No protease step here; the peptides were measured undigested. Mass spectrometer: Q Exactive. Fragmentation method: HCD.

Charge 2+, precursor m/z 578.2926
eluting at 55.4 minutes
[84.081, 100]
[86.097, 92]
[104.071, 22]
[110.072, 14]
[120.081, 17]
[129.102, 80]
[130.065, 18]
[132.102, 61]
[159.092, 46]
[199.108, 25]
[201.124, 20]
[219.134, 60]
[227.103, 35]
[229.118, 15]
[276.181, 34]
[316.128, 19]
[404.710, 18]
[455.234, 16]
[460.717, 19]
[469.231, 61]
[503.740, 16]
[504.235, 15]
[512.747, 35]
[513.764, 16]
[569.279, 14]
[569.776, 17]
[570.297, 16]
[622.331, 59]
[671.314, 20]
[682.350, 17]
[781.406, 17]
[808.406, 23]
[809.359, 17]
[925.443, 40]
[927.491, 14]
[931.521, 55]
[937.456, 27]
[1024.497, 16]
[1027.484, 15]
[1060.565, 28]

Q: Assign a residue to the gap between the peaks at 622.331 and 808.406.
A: The two peaks differ by 186.075; this matches tryptophan (W), residue mass 186.079.

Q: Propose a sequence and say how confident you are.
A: KDIQHWESL (confidence 0.99)

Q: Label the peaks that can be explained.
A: y1 (132.10), y2 (219.13), y5 (671.31), y8 (1027.48), b5 (622.33), b6 (808.41), b6²⁺ (404.71), b7 (937.46), b7²⁺ (469.23), b8²⁺ (512.75), y2-H2O (201.12), b2-NH3 (227.10), b7-NH3²⁺ (460.72), b8-H2O²⁺ (503.74), b8-NH3²⁺ (504.24), precursor-NH3²⁺ (569.78), internal DI (229.12), internal WE (316.13), imm K-NH3 (84.08), imm L/I (86.10), imm H (110.07), imm W (159.09)

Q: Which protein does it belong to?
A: Ribonucleoside-diphosphate reductase subunit M2 (RRM2, P31350), residues 111 to 119.

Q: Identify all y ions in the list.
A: y1, y2, y5 and y8.

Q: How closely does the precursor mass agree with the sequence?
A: The deviation from the calculated m/z of 578.2933 is -1.2 ppm.

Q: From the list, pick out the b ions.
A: b5, b6, b7 and b8.